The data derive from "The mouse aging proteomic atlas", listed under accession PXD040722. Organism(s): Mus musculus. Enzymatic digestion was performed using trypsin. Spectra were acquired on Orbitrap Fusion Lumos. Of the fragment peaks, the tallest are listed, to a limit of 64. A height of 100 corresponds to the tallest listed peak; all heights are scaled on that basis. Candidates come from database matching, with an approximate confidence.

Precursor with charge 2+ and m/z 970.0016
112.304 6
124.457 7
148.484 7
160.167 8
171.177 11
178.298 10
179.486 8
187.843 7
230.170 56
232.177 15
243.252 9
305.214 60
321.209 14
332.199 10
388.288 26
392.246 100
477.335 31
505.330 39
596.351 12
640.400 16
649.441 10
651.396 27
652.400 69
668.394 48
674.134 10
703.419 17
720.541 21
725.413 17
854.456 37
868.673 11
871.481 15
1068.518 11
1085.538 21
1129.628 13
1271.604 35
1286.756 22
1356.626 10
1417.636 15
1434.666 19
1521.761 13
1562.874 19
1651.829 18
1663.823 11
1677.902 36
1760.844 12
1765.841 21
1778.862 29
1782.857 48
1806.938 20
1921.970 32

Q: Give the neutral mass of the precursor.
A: M = (m/z − 1.00728) × 2 = 1937.989 Da.

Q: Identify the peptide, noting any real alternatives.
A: (+304.21)-SIYGEK(+304.21)FEDEN [confident, 99%]

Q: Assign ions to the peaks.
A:
| m/z | ion |
|---|---|
| 1085.538 | y6 |
| 1271.604 | y8 |
| 1434.666 | y9 |
| 392.246 | b1 |
| 505.330 | b2 |
| 668.394 | b3 |
| 725.413 | b4 |
| 854.456 | b5 |
| 1286.756 | b6 |
| 1562.874 | b8 |
| 1677.902 | b9 |
| 1806.938 | b10 |
| 1068.518 | y6-NH3 |
| 1417.636 | y9-NH3 |
| 477.335 | a2 |
| 640.400 | a3 |
| 305.214 | cleaved tag |

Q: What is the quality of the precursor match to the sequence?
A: Computed m/z 970.0007, giving +1.0 ppm error.

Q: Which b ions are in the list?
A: b1, b2, b3, b4, b5, b6, b8, b9 and b10.